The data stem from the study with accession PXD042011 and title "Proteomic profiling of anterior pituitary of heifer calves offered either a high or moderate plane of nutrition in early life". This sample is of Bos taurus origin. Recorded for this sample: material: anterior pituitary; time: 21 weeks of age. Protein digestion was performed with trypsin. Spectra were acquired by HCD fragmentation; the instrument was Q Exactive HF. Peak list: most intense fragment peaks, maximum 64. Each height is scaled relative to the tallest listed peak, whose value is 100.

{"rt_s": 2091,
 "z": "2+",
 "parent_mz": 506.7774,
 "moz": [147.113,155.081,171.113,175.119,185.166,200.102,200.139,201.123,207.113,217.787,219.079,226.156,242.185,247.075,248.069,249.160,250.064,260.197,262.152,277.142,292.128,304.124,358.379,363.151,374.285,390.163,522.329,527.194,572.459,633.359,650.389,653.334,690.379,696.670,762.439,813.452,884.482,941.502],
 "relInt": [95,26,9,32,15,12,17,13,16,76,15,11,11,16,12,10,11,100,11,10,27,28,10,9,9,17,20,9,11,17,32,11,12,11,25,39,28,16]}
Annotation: 147.113 y1, 260.197 y2, 522.329 y4, 650.389 y5, 813.452 y6, 884.482 y7, 941.502 y8, 200.102 b3, 242.185 y2-H2O, 633.359 y5-NH3, 292.128 internal YQ
Likeliest peptide: AGAYQYVIK
Confidence: 99%
Calculated monoisotopic mass: 1011.5389 Da; Bonds covered: 7 of 8; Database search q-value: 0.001; Source protein: Nucleoporin 210 (NUP210, F1MPW7); Protein positions: 471-479; Neutral mass: 1011.540 Da; Residues whose order the peaks leave open: Y6-V7